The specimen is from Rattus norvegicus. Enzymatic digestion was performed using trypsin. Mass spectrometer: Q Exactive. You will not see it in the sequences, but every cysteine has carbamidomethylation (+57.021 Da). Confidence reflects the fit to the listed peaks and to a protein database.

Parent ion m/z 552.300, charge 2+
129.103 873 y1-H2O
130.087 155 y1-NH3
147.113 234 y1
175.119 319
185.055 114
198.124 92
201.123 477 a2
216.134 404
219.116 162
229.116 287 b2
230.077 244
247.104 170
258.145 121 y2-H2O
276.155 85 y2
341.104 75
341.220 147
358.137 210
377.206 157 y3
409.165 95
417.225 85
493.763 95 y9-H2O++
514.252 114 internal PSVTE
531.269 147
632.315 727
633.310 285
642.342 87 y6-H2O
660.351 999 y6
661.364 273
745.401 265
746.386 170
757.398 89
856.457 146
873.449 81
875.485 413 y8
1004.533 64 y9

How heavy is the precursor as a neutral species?
1102.585 Da = 2 × (m/z − 1.00728).

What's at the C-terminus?
K (lysine).

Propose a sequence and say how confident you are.
VESKPSVTEK, very high

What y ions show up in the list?
y1, y2, y3, y6, y8 and y9.

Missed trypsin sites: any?
None were missed.